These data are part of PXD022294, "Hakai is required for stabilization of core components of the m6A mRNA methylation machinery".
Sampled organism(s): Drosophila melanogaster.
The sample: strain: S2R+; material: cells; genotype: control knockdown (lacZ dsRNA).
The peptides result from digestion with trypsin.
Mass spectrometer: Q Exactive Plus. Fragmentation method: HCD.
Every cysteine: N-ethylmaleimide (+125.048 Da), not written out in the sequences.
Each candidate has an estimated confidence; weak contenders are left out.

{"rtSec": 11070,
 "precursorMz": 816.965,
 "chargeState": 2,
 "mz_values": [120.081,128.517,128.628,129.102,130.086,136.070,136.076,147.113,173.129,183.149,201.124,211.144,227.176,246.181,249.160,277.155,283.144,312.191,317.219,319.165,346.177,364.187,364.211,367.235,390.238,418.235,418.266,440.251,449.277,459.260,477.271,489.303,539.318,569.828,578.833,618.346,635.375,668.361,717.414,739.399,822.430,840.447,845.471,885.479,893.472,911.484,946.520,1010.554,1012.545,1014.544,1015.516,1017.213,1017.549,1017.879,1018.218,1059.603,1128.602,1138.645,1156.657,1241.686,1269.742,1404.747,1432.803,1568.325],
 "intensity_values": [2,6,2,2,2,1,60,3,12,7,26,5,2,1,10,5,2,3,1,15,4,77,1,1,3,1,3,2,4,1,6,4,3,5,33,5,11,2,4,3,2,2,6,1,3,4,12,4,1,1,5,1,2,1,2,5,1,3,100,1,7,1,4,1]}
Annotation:
129.102: y1-H2O
130.086: y1-NH3
136.076: immonium Y
147.113: y1
173.129: a2
183.149: int LP-CO
201.124: b2
211.144: int LP
246.181: y2
249.160: int LY-CO
277.155: int LY
312.191: int PLT
317.219: y3
346.177: b3-H2O
364.187: b3
390.238: int LYL
418.266: y4
440.251: int PLTQ
449.277: a4
459.260: b4-H2O
477.271: b4
489.303: y5
539.318: int PLTQV
569.828: y11-H2O^2
578.833: y11^2
618.346: y6
635.375: y12^2
668.361: int PLTQVE
717.414: y7
845.471: y8
946.520: y9
1059.603: y10
1138.645: y11-H2O
1156.657: y11
1269.742: y12
1432.803: y13
ID: SLYLPLTQVEATAVK (99%)
Modified residues: none
Chemical formula: C75H125N17O23
Matched intensity: 86%
Cleavages seen: 13 of 14
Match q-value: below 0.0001